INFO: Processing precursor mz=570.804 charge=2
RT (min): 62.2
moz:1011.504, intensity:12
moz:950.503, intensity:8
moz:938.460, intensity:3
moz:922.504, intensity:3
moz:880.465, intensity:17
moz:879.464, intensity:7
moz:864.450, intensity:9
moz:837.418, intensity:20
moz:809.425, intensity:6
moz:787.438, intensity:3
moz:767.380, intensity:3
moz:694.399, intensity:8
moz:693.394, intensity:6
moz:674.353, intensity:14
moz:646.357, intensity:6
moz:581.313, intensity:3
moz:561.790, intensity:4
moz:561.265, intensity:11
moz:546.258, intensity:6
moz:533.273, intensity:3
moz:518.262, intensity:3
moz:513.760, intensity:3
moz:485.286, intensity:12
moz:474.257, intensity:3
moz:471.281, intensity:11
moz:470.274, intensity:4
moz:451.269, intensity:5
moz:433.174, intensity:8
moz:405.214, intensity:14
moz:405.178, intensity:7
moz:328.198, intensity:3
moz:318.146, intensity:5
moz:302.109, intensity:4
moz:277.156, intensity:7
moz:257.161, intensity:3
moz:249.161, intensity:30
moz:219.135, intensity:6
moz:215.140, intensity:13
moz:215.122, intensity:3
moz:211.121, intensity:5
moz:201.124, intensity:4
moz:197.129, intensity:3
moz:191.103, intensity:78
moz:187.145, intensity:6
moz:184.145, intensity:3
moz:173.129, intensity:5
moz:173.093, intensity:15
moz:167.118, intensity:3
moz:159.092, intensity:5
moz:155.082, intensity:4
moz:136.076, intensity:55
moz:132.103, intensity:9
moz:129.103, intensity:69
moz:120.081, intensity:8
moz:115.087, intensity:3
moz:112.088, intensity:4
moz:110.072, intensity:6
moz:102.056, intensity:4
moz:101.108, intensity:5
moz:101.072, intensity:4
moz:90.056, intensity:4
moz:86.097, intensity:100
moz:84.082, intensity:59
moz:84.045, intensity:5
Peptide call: YLKDGPYITA (0.99)
Mods: none
Molecular formula: C54H81N11O16
Intensity explained: 60%
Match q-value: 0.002
Source protein: Pre-mRNA-processing-splicing factor 8 (PRPF8, Q6P2Q9)
Position in protein: 794-803
Protein's organism: Homo sapiens
Precursor neutral mass: 1139.593 Da
Order not fixed by the main ion series: Y1-L2, K3-P6
Peak assignments:
- 84.082: Imm-K-NH3
- 86.097: Imm-L/I
- 90.056: y1
- 101.108: Imm-K
- 136.076: Imm-Y
- 155.082: int. GP
- 173.093: y2-H2O
- 187.145: int. IT-CO
- 191.103: y2
- 197.129: int. IT-H2O
- 215.140: int. IT
- 249.161: a2
- 277.156: b2
- 318.146: int. GPY
- 433.174: int. DGPY
- 646.357: a6
- 674.353: b6
- 809.425: a7
- 837.418: b7
- 864.450: y8
- 922.504: a8
- 950.503: b8

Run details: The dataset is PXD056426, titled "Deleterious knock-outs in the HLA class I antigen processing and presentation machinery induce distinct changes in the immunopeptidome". The sample under study is from Homo sapiens. Sample details: strain: HAP1; material: cultured cells; extract: HLA class I immunopeptides (W6/32 immunoprecipitation). The peptides under study were measured in the absence of a protease digestion step. Precursors were fragmented using HCD; instrument: Q Exactive HF.